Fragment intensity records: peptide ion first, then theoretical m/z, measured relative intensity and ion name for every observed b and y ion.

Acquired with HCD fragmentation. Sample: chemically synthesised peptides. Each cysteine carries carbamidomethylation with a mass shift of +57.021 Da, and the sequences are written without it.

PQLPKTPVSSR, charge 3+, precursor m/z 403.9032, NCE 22
226.119(0.21) <b2>, 262.151(0.01) <y2>
273.156(1.00) <y5^2>, 282.679(0.04) <b5^2>
323.680(0.25) <y6^2>, 333.203(0.28) <b6^2>
339.203(0.22) <b3>, 349.183(0.22) <y3>
381.729(0.03) <b7^2>, 387.727(0.02) <y7^2>
431.263(0.03) <b8^2>, 436.255(0.20) <b4>
448.251(0.17) <y4>, 492.795(0.27) <y9^2>
545.304(0.75) <y5>, 556.825(0.12) <y10^2>
564.350(0.20) <b5>, 646.352(0.07) <y6>
665.398(0.10) <b6>, 871.500(0.02) <y8>

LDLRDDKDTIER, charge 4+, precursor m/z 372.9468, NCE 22
175.119(0.01) <y1>, 229.118(0.03) <b2>
304.162(0.06) <y2>, 381.211(0.02) <y6^2>
417.246(0.04) <y3>, 420.890(0.26) <y10^3>
438.725(0.09) <y7^2>, 459.232(1.00) <y11^3>
518.293(0.06) <y4>, 536.767(0.02) <b9^2>
633.320(0.05) <y5>

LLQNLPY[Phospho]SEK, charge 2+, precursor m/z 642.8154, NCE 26
147.113(0.03) <y1>, 227.175(0.18) <b2>
352.139(0.06) <y5^2>, 355.234(0.13) <b3>
363.187(0.03) <y3>, 408.681(0.02) <y6^2>
469.277(0.14) <b4>, 529.731(0.36) <y8^2>
582.361(0.14) <b5>, 586.273(0.11) <y9^2>
606.217(0.04) <y4>, 703.270(1.00) <y5>
816.354(0.23) <y6>, 930.397(0.43) <y7>
1058.455(0.04) <y8>, 1171.539(0.03) <y9>

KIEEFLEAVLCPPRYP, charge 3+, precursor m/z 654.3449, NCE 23
116.071(0.14) <y1>, 279.134(0.02) <y2>
315.174(0.31) <y5^2>, 395.189(0.21) <y6^2>
445.237(0.03) <b7^2>, 451.731(0.05) <y7^2>
480.755(0.19) <b8^2>, 530.290(0.22) <b9^2>
532.288(0.07) <y4>, 586.832(0.08) <b10^2>
629.341(1.00) <y5>, 666.847(0.06) <b11^2>
789.371(0.44) <y6>, 841.950(0.03) <b14^2>
889.467(0.11) <b7>, 902.455(0.21) <y7>
923.482(0.05) <b15^2>, 960.504(0.32) <b8>
1059.572(0.39) <b9>, 1172.656(0.16) <b10>
1332.687(0.04) <b11>

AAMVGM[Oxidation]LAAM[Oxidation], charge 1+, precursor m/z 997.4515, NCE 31
166.053(0.42) <y1>, 237.090(0.71) <y2>
274.122(0.73) <b3>, 308.127(0.81) <y3>
373.190(0.26) <b4>, 421.212(0.70) <y4>
430.212(0.56) <b5>, 568.247(0.17) <y5>
577.247(1.00) <b6>, 625.268(0.30) <y6>
690.331(0.87) <b7>, 761.368(0.58) <b8>
832.406(0.36) <b9>

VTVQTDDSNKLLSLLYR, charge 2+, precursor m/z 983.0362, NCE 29
175.119(0.23) <y1>, 201.123(0.39) <b2>
300.192(0.03) <b3>, 338.182(0.24) <y2>
428.250(0.14) <b4>, 451.266(0.28) <y3>
529.298(0.07) <b5>, 564.350(0.19) <y4>
603.864(0.03) <y10^2>, 644.325(0.07) <b6>
651.382(0.61) <y5>, 661.377(0.05) <y11^2>
718.891(0.06) <y12^2>, 759.352(0.11) <b7>
764.466(0.53) <y6>, 769.415(0.33) <y13^2>
833.444(0.55) <y14^2>, 846.384(0.03) <b8>
877.551(0.46) <y7>, 882.978(1.00) <y15^2>
933.502(0.49) <y16^2>, 960.427(0.03) <b9>
1005.646(0.22) <y8>, 1088.522(0.05) <b10>
1119.688(0.18) <y9>, 1201.606(0.15) <b11>
1206.720(0.41) <y10>, 1314.690(0.14) <b12>
1321.747(0.34) <y11>, 1401.722(0.04) <b13>
1436.774(0.40) <y12>, 1514.806(0.03) <b14>
1537.822(0.69) <y13>, 1627.890(0.02) <b15>
1665.881(0.20) <y14>, 1764.949(0.05) <y15>
1790.953(0.02) <b16>

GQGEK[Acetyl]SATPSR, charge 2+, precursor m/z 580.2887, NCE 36
175.119(0.10) <y1>, 186.087(0.32) <b2>
243.109(0.11) <b3>, 262.151(0.03) <y2>
359.204(0.62) <y3>, 372.151(0.03) <b4>
394.717(0.08) <y7^2>, 460.251(0.29) <y4>
531.289(0.38) <y5>, 542.257(0.01) <b5>
618.321(1.00) <y6>, 788.426(0.47) <y7>
917.469(0.11) <y8>, 974.490(0.65) <y9>

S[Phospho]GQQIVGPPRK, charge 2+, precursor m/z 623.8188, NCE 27
147.113(0.06) <y1>, 353.086(0.14) <b3>
400.267(0.03) <y3>, 447.780(0.13) <y8^2>
481.144(0.26) <b4>, 497.319(0.34) <y4>
511.809(0.03) <y9^2>, 540.320(0.22) <y10^2>
554.341(1.00) <y5>, 594.228(0.22) <b5>
653.409(0.84) <y6>, 693.297(0.06) <b6>
766.493(0.36) <y7>, 894.552(0.48) <y8>

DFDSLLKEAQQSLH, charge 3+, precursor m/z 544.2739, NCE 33
156.077(1.00) <y1>, 263.103(0.40) <b2>
269.161(0.13) <y2>, 356.193(0.13) <y3>
378.130(0.13) <b3>, 465.162(0.05) <b4>
470.746(0.24) <y8^2>, 484.251(0.08) <y4>
527.288(0.25) <y9^2>, 578.246(0.02) <b5>
583.830(0.10) <y10^2>, 612.310(0.05) <y5>
627.346(0.25) <y11^2>, 683.347(0.12) <y6>
684.859(0.51) <y12^2>, 691.330(0.01) <b6>
758.394(0.02) <y13^2>, 812.390(0.18) <y7>
940.485(0.10) <y8>, 948.467(0.01) <b8>
1053.569(0.03) <y9>

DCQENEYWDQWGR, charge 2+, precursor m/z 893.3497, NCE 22
175.119(0.12) <y1>, 232.140(0.81) <y2>
276.065(0.28) <b2>, 404.123(0.24) <b3>
418.220(0.55) <y3>, 533.166(0.34) <b4>
546.278(0.32) <y4>, 647.209(0.16) <b5>
661.305(0.79) <y5>, 755.821(0.36) <y11^2>
776.252(0.61) <b6>, 835.836(0.12) <y12^2>
847.385(0.96) <y6>, 939.315(0.31) <b7>
1010.448(1.00) <y7>, 1125.394(0.21) <b8>
1139.490(0.33) <y8>, 1240.421(0.09) <b9>
1253.533(0.62) <y9>, 1368.480(0.18) <b10>
1382.576(0.39) <y10>, 1510.635(0.20) <y11>
1554.559(0.19) <b11>

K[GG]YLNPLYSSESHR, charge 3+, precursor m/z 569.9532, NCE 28
136.074(0.25) <imm Y>, 175.119(0.05) <y1>
308.146(0.06) <y5^2>, 312.178(0.03) <y2>
317.171(0.03) <b4^2>, 351.662(0.09) <y6^2>
365.698(0.17) <b5^2>, 399.210(0.05) <y3>
406.208(0.04) <b2>, 422.240(0.05) <b6^2>
433.194(0.12) <y7^2>, 503.771(0.05) <b7^2>
519.293(0.05) <b3>, 528.253(0.07) <y4>
538.262(0.15) <y9^2>, 595.283(0.04) <y10^2>
615.284(0.28) <y5>, 633.336(0.89) <b4>
651.826(0.07) <y11^2>, 702.317(0.59) <y6>
730.388(0.20) <b5>, 733.357(0.05) <y12^2>
843.472(0.30) <b6>, 865.380(1.00) <y7>
978.464(0.04) <y8>, 1006.536(0.03) <b7>

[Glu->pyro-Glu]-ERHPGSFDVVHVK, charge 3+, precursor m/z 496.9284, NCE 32
147.113(0.63) <y1>, 203.103(0.09) <b3^2>
246.181(0.34) <y2>, 251.630(0.07) <b4^2>
268.140(0.48) <b2>, 280.140(0.33) <b5^2>
323.656(0.32) <b6^2>, 348.706(0.04) <y6^2>
383.240(0.38) <y3>, 397.191(0.04) <b7^2>
405.199(1.00) <b3>, 422.240(0.05) <y7^2>
454.704(0.90) <b8^2>, 482.309(0.24) <y4>
504.238(0.40) <b9^2>, 542.793(0.23) <y10^2>
553.773(0.16) <b10^2>, 559.274(0.14) <b5>
581.377(0.19) <y5>, 622.302(0.12) <b11^2>
646.306(0.20) <b6>, 696.404(0.36) <y6>
843.472(0.10) <y7>, 908.401(0.22) <b8>
930.504(0.08) <y8>, 987.526(0.08) <y9>
1007.469(0.13) <b9>, 1106.538(0.23) <b10>

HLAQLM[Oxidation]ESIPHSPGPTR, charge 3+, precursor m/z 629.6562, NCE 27
175.119(0.05) <y1>, 251.150(0.65) <b2>
322.187(0.05) <b3>, 355.686(0.11) <b6^2>
376.196(0.07) <y7^2>, 420.208(0.08) <b7^2>
424.722(0.89) <y8^2>, 430.241(0.02) <y4>
450.246(0.08) <b4>, 463.724(0.10) <b8^2>
481.264(0.04) <y9^2>, 524.780(0.07) <y10^2>
527.294(0.47) <y5>, 563.330(0.11) <b5>
614.326(0.39) <y6>, 637.322(0.14) <b11^2>
662.819(0.06) <y12^2>, 680.838(0.14) <b12^2>
710.365(0.08) <b6>, 719.361(0.09) <y13^2>
751.385(0.14) <y7>, 757.875(0.01) <b14^2>
783.391(0.08) <y14^2>, 818.909(0.68) <y15^2>
839.408(0.08) <b7>, 848.437(1.00) <y8>
856.925(0.02) <b16^2>, 875.451(0.17) <y16^2>
926.440(0.15) <b8>, 961.521(0.04) <y9>
1039.524(0.24) <b9>, 1177.596(0.03) <y11>

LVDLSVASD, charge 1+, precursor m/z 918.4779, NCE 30
213.160(0.24) <b2>, 221.077(0.08) <y2>
292.114(0.09) <y3>, 328.187(1.00) <b3>
391.182(0.02) <y4>, 441.271(0.14) <b4>
478.214(0.03) <y5>, 528.303(0.31) <b5>
627.371(0.06) <b6>, 698.408(0.04) <b7>
706.325(0.01) <y7>